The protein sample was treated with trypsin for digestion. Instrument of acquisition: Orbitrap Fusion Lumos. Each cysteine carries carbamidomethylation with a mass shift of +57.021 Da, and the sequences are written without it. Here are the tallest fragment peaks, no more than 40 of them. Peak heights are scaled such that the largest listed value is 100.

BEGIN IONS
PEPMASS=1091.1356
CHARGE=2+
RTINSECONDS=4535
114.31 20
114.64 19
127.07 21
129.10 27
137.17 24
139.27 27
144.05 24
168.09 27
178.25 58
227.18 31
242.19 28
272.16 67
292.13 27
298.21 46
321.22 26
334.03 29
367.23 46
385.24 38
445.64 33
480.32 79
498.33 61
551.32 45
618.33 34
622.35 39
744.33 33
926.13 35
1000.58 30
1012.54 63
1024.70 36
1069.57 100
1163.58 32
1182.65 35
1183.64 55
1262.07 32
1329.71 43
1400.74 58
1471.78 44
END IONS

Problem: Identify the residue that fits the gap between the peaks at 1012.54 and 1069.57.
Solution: The interval measures 57.03 and matches glycine (G), residue mass 57.02.

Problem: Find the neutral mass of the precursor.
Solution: (m/z − 1.00728) × 2 = 2180.257 Da.

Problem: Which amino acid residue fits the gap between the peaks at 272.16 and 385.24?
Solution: Observed 113.08, residue mass 113.08, matched to leucine or isoleucine (L/I).

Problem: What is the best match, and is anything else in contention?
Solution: SLAILLVAAFLGGGYLAYQIK
Match confidence: 99%

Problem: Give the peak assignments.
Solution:
129.10 y1-H2O
227.18 internal IL
272.16 b3
292.13 internal YQ
298.21 internal LAI
367.23 b4-H2O
385.24 b4
480.32 b5-H2O
498.33 b5
551.32 y4
622.35 y5
1012.54 y9
1069.57 y10
1182.65 y11
1329.71 y12
1400.74 y13
1471.78 y14

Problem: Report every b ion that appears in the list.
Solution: b3, b4 and b5.

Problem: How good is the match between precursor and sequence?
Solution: The error is -2.0 ppm, given a calculated m/z of 1091.1377.

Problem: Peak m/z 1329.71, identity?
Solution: The ion y12 accounts for m/z 1329.71: the last 12 residues (FLGGGYLAYQIK), charge 1+.